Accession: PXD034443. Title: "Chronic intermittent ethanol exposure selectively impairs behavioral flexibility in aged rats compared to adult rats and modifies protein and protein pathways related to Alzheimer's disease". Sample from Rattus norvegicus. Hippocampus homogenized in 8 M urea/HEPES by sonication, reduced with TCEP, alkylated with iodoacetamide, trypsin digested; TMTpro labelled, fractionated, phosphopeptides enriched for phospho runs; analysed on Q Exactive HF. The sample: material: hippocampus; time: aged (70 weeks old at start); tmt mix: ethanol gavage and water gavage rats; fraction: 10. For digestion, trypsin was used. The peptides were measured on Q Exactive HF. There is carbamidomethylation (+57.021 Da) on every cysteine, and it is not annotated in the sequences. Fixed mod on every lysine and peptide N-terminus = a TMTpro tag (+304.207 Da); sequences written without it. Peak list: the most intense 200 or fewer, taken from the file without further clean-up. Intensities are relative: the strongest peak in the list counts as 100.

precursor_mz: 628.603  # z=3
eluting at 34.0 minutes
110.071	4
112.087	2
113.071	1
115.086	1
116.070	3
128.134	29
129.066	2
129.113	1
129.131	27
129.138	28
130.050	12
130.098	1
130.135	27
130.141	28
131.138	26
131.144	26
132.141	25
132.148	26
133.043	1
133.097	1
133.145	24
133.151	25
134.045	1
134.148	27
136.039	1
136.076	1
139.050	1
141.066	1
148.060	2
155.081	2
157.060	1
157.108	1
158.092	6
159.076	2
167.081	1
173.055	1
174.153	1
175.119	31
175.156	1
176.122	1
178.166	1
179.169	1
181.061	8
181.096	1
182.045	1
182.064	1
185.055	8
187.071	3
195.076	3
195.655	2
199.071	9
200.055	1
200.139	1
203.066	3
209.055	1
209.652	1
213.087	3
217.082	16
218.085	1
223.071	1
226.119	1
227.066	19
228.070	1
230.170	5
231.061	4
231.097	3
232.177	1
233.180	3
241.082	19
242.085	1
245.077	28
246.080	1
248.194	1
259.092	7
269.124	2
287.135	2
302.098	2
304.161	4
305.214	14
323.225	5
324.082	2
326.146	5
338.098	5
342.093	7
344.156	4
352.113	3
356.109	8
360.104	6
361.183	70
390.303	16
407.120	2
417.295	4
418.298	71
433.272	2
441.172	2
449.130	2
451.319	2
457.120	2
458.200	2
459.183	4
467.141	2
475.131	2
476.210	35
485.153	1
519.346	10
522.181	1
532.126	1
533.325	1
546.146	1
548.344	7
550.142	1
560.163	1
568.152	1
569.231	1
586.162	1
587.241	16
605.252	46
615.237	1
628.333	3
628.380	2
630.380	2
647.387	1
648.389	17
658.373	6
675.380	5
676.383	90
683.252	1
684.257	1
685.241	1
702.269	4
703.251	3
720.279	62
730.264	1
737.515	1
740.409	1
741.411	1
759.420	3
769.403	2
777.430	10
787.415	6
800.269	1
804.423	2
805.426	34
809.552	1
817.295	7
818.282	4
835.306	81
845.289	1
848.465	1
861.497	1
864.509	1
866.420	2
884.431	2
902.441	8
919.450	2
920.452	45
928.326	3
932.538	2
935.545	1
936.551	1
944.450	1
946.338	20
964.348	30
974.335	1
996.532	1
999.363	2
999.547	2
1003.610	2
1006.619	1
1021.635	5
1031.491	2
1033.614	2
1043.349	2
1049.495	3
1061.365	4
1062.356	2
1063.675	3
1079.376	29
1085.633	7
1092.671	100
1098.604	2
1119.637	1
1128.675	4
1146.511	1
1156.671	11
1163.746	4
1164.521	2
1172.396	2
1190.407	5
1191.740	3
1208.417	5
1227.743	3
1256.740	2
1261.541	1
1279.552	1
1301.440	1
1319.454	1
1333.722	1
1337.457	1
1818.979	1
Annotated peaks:
b3	676.383
y7	835.306
b1	418.298
y3	361.183
y6	720.279
y5	605.252
b5	920.452
y4	476.210
b4	805.426
y1	175.119
y8	964.348
reporter	128.134
y9	1079.376
reporter	129.138
reporter	130.141
internal ED	245.077
reporter	130.135
reporter	129.131
reporter	134.148
reporter	131.144
reporter	132.148
reporter	131.138
reporter	133.151
reporter	132.141
reporter	133.145
y8-18	946.338
internal EE-18	241.082
internal ED-18	227.066
a3	648.389
y5-18	587.241
a1	390.303
internal ED-28	217.082
whole tag	305.214
a4	777.430
a2	519.346
b5-18	902.441
y7-18	817.295
internal EE	259.092
internal DED-18	342.093
b3-18	658.373
y1-17	158.092
internal DED	360.104
b4-18	787.415
y10-18	1190.407
y10	1208.417
y4-17	459.183
y9-18	1061.365
y3-17	344.156
y7-17	818.282
internal DD	231.061
y6-18	702.269
y2	304.161
b6	1049.495
internal GE	187.071
internal EE-28	231.097
internal DD-28	203.066
y6-17	703.251
immonium R-17	112.087
y4-18	458.200
internal EDG	302.098
internal DEDD	475.131
y2-17	287.135
b7	1164.521
internal GE-28	159.076
b6-18	1031.491
b8	1279.552
internal EE-18+i	242.085
y1-18	157.108
internal ED+i	246.080
internal ED-18+i	228.070
y1+i	176.122
y11-18	1319.454
internal DG	173.055
y11	1337.457
immonium R	129.113
b8-18	1261.541
internal ED-28+i	218.085
b7-18	1146.511
y3^2	181.096
Possible sequences:
1. LEEEDEDDEDGER, 99%
PTMs: only the fixed ones
Calculated monoisotopic mass: 1882.7877 Da
Explained intensity: 78%
Bond coverage: 12 of 12